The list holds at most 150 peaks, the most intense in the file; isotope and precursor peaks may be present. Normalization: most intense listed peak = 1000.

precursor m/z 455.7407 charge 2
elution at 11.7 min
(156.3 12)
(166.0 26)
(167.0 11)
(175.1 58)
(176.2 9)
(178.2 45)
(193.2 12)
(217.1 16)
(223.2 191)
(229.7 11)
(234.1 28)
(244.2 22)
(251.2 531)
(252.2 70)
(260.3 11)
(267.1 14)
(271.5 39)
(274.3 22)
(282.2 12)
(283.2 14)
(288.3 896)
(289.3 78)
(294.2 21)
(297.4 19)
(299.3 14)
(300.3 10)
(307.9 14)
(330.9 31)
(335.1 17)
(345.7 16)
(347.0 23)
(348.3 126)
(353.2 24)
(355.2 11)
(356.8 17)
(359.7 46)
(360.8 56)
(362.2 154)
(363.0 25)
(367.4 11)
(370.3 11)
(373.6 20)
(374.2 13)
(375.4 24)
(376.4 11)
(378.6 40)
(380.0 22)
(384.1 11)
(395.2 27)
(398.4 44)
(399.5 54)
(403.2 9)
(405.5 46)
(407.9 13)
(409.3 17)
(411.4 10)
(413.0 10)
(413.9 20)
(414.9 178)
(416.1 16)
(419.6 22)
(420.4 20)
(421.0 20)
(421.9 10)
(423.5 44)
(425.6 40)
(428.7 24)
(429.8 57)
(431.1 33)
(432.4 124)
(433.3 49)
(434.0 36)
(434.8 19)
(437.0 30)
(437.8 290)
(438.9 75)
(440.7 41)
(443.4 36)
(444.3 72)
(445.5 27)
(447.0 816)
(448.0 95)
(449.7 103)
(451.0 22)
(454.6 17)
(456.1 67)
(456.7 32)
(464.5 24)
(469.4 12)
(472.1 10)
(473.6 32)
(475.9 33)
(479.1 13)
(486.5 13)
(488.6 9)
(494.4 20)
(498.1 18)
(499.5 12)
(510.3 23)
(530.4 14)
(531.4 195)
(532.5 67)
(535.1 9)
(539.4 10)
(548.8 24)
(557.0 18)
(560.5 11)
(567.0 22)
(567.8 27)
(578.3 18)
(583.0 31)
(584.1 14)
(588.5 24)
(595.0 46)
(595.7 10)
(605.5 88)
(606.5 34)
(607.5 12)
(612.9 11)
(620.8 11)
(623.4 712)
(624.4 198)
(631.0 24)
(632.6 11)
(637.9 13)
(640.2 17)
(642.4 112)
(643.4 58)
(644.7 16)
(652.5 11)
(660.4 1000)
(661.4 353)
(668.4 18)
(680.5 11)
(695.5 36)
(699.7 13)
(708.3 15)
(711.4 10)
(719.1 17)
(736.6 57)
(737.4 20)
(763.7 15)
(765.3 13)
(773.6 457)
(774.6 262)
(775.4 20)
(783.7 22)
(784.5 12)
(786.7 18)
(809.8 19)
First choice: HLENELR (0.65); alternatively HLEENLR (0.30)
The fragments do not clearly separate these candidates.
Assignments (top candidate): y1 at 175.1, y2 at 288.3, y4 at 531.4, y5 at 660.4, y6 at 773.6, b2 at 251.2, b5 at 623.4, y5-H2O at 642.4, b3-H2O at 362.2, b5-H2O at 605.5, a2 at 223.2, precursor-H2O++ at 447.0, b3-H2O iso1 at 363.0, y4 iso1 at 532.5, b5-H2O iso1 at 606.5, b5 iso1 at 624.4, y5 iso1 at 661.4, y6 iso1 at 774.6

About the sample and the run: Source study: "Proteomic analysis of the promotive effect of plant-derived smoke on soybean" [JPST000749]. Conditions of this sample: organism: Glycine max (soybean). Protease used: trypsin. Acquisition instrument: LTQ Orbitrap. Fragment tolerance: 0.5 m/z.